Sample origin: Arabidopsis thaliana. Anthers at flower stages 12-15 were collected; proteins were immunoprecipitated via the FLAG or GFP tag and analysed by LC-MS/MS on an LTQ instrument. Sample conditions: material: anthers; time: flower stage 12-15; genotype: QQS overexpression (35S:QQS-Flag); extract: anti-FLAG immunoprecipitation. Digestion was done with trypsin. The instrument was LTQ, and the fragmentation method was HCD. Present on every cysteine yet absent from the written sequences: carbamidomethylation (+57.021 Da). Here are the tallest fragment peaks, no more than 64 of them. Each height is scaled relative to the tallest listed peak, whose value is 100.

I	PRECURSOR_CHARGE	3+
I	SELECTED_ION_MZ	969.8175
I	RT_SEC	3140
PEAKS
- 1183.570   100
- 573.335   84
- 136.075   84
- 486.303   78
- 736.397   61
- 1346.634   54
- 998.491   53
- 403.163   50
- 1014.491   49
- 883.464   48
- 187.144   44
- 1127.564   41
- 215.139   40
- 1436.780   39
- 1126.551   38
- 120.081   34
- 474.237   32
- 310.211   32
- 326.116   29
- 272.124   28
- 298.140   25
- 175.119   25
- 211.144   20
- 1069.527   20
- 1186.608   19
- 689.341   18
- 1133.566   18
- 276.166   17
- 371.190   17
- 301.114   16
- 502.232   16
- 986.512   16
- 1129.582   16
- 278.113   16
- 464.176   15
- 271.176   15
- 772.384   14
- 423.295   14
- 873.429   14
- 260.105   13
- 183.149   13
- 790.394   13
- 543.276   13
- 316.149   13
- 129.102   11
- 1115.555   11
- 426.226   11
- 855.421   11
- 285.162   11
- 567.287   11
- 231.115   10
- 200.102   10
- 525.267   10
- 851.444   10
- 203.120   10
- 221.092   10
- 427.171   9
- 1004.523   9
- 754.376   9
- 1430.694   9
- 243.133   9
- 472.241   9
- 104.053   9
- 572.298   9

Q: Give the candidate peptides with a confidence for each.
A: TLSSTAQTTIEIDSLYGGADFYSPITR
Confidence: firm

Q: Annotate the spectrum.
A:
y11: 1183.57
y5: 573.34
imm Y: 136.08
y4: 486.30
y6: 736.40
y12: 1346.63
y8: 998.49
y7: 883.46
a2: 187.14
y10 isotope: 1127.56
b2: 215.14
y10: 1126.55
imm F: 120.08
internal IDS-H2O: 298.14
y1: 175.12
internal PI: 211.14
y9: 1069.53
b7: 689.34
b11: 1133.57
y2: 276.17
b4-H2O: 371.19
internal GGAD: 301.11
b10-H2O: 986.51
internal YGG: 278.11
b8-H2O: 772.38
b9-H2O: 873.43
internal PI-CO: 183.15
b8: 790.39
b6-H2O: 543.28
internal IDS: 316.15
b11-H2O: 1115.56
internal AQ: 200.10
internal YG: 221.09
b10: 1004.52
b14-H2O: 1430.69
internal IE: 243.13
b5-H2O: 472.24
Probable second peptide in the scan: MVDGVPLVIPEVNPEAMK (2+), giving b2 231.12, b4 403.16, b5 502.23, y9 1014.49, y13 1436.78